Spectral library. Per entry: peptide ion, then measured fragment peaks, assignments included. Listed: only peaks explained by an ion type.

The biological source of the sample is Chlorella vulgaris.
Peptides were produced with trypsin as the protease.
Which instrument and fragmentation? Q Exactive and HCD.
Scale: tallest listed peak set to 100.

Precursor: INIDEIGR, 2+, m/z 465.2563
<pre>
102.055 <4> <Imm-E>
158.093 <11> <y1-NH3>
175.119 <22> <y1>
200.139 <35> <a2>
201.123 <6> <internal ID-CO>
211.108 <25> <b2-NH3>
215.114 <11> <y2-NH3>
228.134 <78> <b2>
229.118 <5> <internal ID>
232.140 <18> <y2>
245.077 <11> <internal DE>
328.198 <8> <y3-NH3>
345.224 <31> <y3>
358.161 <12> <internal IDE>
439.220 <4> <b4-NH3>
456.257 <11> <y4-H2O>
472.202 <4> <internal NIDE>
474.267 <65> <y4>
572.268 <4> <y5-NH3>
589.294 <96> <y5>
702.378 <100> <y6>
799.393 <29> <y7-NH3>
816.421 <84> <y7>
</pre>
Confidence in the match: 99%